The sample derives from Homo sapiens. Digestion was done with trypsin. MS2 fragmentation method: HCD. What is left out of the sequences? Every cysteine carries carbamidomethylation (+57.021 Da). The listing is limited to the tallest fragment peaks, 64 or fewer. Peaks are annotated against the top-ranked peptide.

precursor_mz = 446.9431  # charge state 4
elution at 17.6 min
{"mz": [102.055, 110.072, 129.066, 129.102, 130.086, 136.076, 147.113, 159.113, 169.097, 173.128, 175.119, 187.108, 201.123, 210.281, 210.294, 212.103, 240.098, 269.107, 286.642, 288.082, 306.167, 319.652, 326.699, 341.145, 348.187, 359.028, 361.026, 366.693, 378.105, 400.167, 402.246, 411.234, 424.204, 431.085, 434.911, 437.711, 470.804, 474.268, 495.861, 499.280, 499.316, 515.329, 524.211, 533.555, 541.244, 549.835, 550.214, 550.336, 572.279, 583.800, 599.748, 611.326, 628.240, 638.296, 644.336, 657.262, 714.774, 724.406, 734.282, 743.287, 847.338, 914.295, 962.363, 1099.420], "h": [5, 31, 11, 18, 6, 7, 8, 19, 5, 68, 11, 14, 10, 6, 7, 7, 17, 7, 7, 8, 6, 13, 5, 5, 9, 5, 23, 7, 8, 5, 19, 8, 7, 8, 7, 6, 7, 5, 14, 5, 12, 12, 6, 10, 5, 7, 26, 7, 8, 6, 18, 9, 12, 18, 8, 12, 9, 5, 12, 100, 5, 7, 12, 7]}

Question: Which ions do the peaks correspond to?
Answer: 147.113 [y1]; 348.187 [y4]; 572.279 [y6]; 286.642 [y6++]; 847.338 [y8]; 962.363 [y9]; 1099.420 [y10]; 550.214 [y10++]; 599.748 [y11++]; 400.167 [y11+++]; 657.262 [y12++]; 714.774 [y13++]; 743.287 [y14++]; 495.861 [y14+++]; 533.555 [y15+++]; 187.108 [b2]; 129.102 [y1-H2O]; 130.086 [y1-NH3]; 734.282 [y14-H2O++]; 169.097 [b2-H2O]; 159.113 [a2]; 173.128 [int SL-CO]; 201.123 [int SL]; 288.082 [int GDD]; 110.072 [imm(H)]

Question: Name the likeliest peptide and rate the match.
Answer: VSLGDDVHDCDSHGSGK
Certainty: very high, 99%

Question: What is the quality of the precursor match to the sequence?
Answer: From the calculated m/z, 446.9431, an error of +0.1 ppm follows.

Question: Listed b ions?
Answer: b2.

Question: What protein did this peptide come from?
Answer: Zinc finger protein 805 (ZNF805, Q5CZA5), residues 176 to 192.